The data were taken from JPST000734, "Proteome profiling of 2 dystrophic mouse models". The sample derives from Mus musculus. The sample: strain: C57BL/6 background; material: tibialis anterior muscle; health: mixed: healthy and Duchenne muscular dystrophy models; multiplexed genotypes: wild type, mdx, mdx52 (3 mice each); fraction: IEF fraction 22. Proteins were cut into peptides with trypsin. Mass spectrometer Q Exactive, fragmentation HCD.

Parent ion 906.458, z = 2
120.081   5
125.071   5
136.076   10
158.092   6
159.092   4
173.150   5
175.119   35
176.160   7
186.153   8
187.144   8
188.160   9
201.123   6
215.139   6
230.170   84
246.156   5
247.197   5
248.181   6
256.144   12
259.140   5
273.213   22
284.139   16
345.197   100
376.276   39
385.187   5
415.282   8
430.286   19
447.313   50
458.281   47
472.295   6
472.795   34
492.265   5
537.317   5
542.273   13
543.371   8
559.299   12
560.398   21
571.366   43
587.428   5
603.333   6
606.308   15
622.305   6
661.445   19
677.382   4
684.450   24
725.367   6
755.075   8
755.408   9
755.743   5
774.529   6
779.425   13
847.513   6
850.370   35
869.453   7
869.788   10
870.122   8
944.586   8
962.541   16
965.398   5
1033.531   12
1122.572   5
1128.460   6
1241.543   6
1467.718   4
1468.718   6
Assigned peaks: y1 at 175.119, y4 at 559.299, y6 at 850.370, y7 at 965.398, y8 at 1128.460, y9 at 1241.543, y11 at 1467.718, b1 at 345.197, b2 at 458.281, b3 at 571.366, b4 at 684.450, b5 at 847.513, b6 at 962.541, b7 at 1122.572, y1-NH3 at 158.092, y2-NH3 at 259.140, y4-NH3 at 542.273, a2 at 430.286, a3 at 543.371, internal-PW-CO at 256.144, internal-PW at 284.139, internal-PWT at 385.187, Y immonium at 136.076, W immonium at 159.092, tag ion at 230.170, y11 M+1 at 1468.718
Suggested sequence: [TMT6plex]-DLLLYDC[Carbamidomethyl]MPWTR
Assignment confidence: secure
Competing matches: none in contention
Modifications: a TMT 6/10/11-plex tag on the N-terminus and carbamidomethylation on C7
Matched intensity: 57%
Cleavages seen: 9 of 11
Source protein: Beta-2-syntrophin (Sntb2, Q61235)
Location: 336-347
Taxon: Mus musculus
Precursor neutral mass: 1810.901 Da